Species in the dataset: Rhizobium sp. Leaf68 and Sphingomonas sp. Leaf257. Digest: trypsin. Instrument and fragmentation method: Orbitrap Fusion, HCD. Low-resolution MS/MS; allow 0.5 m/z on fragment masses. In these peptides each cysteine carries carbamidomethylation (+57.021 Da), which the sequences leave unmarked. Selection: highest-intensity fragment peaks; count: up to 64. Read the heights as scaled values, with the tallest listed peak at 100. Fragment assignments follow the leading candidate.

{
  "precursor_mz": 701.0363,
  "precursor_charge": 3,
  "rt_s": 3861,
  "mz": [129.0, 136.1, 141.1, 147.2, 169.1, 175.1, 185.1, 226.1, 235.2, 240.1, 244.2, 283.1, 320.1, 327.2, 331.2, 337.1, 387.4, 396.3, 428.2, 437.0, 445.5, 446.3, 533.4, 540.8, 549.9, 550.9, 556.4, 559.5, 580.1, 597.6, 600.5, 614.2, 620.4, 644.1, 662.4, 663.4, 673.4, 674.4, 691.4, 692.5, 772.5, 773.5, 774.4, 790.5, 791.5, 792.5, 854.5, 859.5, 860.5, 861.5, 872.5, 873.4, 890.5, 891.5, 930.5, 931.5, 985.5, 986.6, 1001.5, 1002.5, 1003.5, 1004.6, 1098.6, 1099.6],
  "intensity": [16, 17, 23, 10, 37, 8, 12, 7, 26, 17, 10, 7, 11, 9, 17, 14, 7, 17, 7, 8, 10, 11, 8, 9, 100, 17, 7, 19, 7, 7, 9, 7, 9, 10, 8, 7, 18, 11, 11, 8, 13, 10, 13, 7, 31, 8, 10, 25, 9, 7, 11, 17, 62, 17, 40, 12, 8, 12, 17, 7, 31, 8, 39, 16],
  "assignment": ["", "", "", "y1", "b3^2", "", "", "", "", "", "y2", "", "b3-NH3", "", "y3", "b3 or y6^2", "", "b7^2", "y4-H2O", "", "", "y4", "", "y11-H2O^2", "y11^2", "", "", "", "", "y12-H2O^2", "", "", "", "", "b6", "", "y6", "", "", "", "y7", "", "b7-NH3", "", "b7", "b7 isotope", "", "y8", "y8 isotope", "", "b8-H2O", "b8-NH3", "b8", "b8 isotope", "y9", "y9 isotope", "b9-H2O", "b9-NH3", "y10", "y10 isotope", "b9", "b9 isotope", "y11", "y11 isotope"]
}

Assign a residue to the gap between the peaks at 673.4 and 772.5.
Difference 99.1, in line with valine (V) (residue mass 99.1).

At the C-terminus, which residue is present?
Lysine, written K.

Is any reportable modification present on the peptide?
No, none to report.

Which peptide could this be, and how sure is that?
{"QAHPEVEVIPAASVNLDSPK": "secure, 99%"}